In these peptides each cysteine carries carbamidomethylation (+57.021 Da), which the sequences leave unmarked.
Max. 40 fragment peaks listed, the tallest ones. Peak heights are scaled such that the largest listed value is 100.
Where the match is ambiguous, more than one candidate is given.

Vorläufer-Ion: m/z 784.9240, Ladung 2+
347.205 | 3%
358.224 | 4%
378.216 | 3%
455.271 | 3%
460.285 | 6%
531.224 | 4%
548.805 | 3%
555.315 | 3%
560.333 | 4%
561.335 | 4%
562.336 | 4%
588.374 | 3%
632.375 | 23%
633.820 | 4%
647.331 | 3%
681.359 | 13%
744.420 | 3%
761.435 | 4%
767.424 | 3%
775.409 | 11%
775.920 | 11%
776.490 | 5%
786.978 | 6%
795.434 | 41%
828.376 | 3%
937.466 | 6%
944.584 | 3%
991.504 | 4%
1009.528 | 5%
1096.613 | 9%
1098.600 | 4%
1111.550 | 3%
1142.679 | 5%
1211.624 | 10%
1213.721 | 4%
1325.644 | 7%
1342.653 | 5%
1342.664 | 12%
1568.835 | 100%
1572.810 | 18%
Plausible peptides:
#1 LLMDSK[+86.0368]YATLTAR - 90%
Modifications: hydroxyisobutyrylation on K6; Formula: C69H117N17O22S; Calculated mass: 1567.8280 Da; Precursor mass error: +3.5 ppm; Explained intensity: 64%; Residues the ladder does not order: S5-K6, T11-R13
Annotation: 347.205 -> y3; 460.285 -> y4; 548.805 -> y9^2; 561.335 -> y5; 632.375 -> y6; 775.920 -> precursor-H2O^2; 795.434 -> y7; 937.466 -> b7; 1096.613 -> y9; 1211.624 -> y10; 1325.644 -> y11-NH3; 1342.664 -> y11; 1568.835 -> precursor

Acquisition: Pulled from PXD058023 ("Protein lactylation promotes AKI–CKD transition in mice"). The sample was prepared from Mus musculus. Conditions of this sample: material: kidney. Digest: trypsin. For these measurements the instrument was timsTOF Pro. Charge deconvolution was applied to those fragments whose charge was readable.